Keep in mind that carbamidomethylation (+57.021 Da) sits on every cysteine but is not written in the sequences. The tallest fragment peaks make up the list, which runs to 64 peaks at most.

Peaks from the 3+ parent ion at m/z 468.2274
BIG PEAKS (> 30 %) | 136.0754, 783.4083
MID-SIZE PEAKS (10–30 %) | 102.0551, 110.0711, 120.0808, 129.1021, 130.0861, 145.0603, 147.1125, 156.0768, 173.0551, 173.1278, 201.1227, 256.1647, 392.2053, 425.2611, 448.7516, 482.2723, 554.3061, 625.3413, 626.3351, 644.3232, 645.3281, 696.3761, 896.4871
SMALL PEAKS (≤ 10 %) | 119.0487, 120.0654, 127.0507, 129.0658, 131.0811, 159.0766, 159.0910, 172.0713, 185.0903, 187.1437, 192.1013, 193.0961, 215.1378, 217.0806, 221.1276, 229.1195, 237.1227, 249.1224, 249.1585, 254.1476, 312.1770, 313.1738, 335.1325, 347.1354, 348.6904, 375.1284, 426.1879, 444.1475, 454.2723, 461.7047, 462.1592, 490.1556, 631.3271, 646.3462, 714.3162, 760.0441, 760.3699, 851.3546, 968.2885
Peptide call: DGNGYISAAELRH
Probability: 99%
Other possibilities: none in contention
Modified residues: none; Elemental formula: C59H91N19O21; Monoisotopic mass: 1401.6637 Da; Bonds covered: 10 of 12; Neutral mass: 1401.660 Da
Fragment matches:
102.0551 → E immonium
110.0711 → H immonium
131.0811 → int(SA-CO)
136.0754 → Y immonium
145.0603 → a2
156.0768 → y1
159.0766 → int(SA)
172.0713 → int(GN)
173.0551 → b2
173.1278 → int(IS-CO)
201.1227 → int(IS)
312.1770 → y2
313.1738 → y5^2+
335.1325 → int(NGY)
348.6904 → y6^2+
392.2053 → y7^2+
425.2611 → y3
448.7516 → y8^2+
490.1556 → b5-NH3
554.3061 → y4
625.3413 → y5
644.3232 → y12^2+
696.3761 → y6
783.4083 → y7
896.4871 → y8

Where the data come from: The specimen is from Homo sapiens. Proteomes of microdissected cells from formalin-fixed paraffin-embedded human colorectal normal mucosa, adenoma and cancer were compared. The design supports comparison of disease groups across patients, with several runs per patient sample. The technique used to fragment the peptides was HCD.